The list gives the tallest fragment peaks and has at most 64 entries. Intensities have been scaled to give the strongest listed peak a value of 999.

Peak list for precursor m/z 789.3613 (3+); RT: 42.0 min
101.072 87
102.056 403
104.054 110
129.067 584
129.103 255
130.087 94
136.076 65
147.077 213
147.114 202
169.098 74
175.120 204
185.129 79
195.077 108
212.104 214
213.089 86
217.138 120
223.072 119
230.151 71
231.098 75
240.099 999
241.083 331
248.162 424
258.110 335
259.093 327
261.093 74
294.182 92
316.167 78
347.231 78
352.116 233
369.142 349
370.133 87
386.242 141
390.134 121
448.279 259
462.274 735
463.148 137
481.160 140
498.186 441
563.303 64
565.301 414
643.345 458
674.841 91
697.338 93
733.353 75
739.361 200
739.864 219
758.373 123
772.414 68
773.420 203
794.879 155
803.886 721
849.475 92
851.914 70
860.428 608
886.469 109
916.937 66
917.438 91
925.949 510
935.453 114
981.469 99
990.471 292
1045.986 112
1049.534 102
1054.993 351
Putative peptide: EQEEMIEEENEREKDTVTK, firm, 99%
Calculated mass: 2365.0591 Da
Explained intensity: 62%
Cleavages seen: 12 of 18
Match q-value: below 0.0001
Protein match: Mrs7p (MRS7, A0A1D8PCG9)
Protein's organism: Candida albicans
Neutral mass: 2365.062 Da
Peak labels:
m/z 101.072: immonium Q
m/z 102.056: a1
m/z 104.054: immonium M
m/z 129.103: y1-H2O
m/z 130.087: y1-NH3
m/z 147.114: y1
m/z 230.151: y2-H2O
m/z 231.098: int(EE-CO)
m/z 240.099: b2-H2O
m/z 241.083: b2-NH3
m/z 248.162: y2
m/z 258.110: b2
m/z 259.093: int(EE)
m/z 261.093: int(EM)
m/z 347.231: y3
m/z 369.142: b3-H2O
m/z 390.134: int(EEM)
m/z 448.279: y4
m/z 498.186: b4-H2O
m/z 563.303: y5
m/z 674.841: y11^2+
m/z 739.361: y12^2+
m/z 739.864: y12^2+ isotope
m/z 794.879: y13-H2O^2+
m/z 803.886: y13^2+
m/z 851.914: y14-NH3^2+
m/z 860.428: y14^2+
m/z 916.937: y15-H2O^2+
m/z 917.438: y15-NH3^2+
m/z 925.949: y15^2+
m/z 981.469: y16-H2O^2+
m/z 990.471: y16^2+
m/z 1045.986: y17-H2O^2+
m/z 1054.993: y17^2+
Looks chimeric with: LASEQYKDPELER, charge 2, m/z 789.40; its peaks: y1 175.120, b2 185.129, y5 643.345, y6 758.373, y7 886.469, b8 935.453, y8 1049.534

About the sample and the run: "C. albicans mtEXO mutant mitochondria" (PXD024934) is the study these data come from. The sample material stems from Candida albicans. The sample: material: isolated mitochondria; extract: FASP trypsin digest. Proteins were digested with trypsin. Acquired on LTQ Orbitrap Elite with HCD.